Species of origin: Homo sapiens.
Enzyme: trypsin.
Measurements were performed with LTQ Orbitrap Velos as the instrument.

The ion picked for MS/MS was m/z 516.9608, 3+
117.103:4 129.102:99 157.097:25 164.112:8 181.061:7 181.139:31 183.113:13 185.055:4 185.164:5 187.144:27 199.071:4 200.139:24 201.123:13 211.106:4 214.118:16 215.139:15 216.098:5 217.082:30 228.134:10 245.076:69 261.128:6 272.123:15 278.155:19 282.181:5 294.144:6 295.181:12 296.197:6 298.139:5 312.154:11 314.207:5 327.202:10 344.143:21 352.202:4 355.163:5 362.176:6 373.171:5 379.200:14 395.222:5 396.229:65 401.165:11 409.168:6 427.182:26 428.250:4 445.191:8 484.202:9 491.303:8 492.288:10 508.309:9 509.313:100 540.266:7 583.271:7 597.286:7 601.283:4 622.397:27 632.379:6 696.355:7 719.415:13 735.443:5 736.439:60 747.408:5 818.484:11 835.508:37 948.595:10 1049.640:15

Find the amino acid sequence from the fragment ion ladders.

Precursor (3+) at m/z 516.9608: neutral mass 1547.861 Da.

Start at 19.018 (water plus a proton) and follow the y series from the C-terminus:
y1 181.139: +162.121 = R(+6.02)
y2 295.181: +114.042 = N
y3 396.229: +101.048 = T
y4 509.313: +113.084 = L/I
y5 622.397: +113.084 = L/I
y6 736.439: +114.042 = N
y7 835.508: +99.069 = V
y8 948.595: +113.087 = L/I
y9 1049.640: +101.045 = T
From the last y ion up to MH+: 499.23 = a stretch of undetermined residues

b series, N-terminal residue first, counted from a proton (1.007):
b(n) 157.097: +156.090 = a gap consistent with R, or G + V
b(n) 272.123: +115.026 = D
b(n) 401.165: +129.042 = E
b(n) 601.283: +200.118 = a gap consistent with L/I + S, or T + V

Between the cleavages of b 401.165 and y 1049.640, by the precursor mass: 99.07 = V

The steps fix {156.090}DEVTLVNLLTNR(+6), where a mass stands for residues that they leave open. Leu and Ile weigh the same, so both are written L.

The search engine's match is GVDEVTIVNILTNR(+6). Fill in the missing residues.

The gap of 156.090 is GV, calculated 156.090.
Total: 1547.861 Da calculated, 1547.861 Da from the precursor.

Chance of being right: 0.99
What each peak is: 129.102 a2, 157.097 b2, 164.112 y1-17, 181.139 y1, 183.113 int(VT-18), 187.144 int(TI-28), 200.139 int(NI-28), 201.123 int(VT), 214.118 int(VN), 215.139 int(TI), 216.098 int(TN), 217.082 int(DE-28), 228.134 int(NI), 245.076 int(DE), 272.123 b3, 278.155 y2-17, 295.181 y2, 296.197 int(VTI-18), 314.207 int(VTI), 327.202 int(IVN), 344.143 int(VDE), 373.171 a4, 379.200 y3-17, 396.229 y3, 401.165 b4, 428.250 int(TIVN), 445.191 int(DEVT), 491.303 y4-18, 492.288 y4-17, 509.313 y4, 583.271 b6-18, 601.283 b6, 622.397 y5, 696.355 b7-18, 719.415 y6-17, 736.439 y6, 818.484 y7-17, 835.508 y7, 948.595 y8, 1049.640 y9